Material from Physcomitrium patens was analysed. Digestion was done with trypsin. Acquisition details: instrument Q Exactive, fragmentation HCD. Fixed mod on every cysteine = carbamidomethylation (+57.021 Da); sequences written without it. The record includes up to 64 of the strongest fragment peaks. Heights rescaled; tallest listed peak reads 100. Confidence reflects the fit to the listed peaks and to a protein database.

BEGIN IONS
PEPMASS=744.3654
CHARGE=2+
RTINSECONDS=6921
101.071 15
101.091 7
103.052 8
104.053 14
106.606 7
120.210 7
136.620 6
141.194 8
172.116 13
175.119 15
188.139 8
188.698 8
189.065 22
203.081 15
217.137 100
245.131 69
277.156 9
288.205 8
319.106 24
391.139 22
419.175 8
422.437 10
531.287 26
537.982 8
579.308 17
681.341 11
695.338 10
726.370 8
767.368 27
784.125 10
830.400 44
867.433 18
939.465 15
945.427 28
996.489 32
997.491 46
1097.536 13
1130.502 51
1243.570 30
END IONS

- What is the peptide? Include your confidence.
  1. MILGQDSPDGGELR (confidence 99%)

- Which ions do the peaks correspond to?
  m/z 101.07: imm(Q)
m/z 104.05: imm(M)
m/z 175.12: y1
m/z 217.14: a2
m/z 245.13: b2
m/z 288.21: y2
m/z 531.29: y5
m/z 830.40: y8
m/z 945.43: y9
m/z 1130.50: y11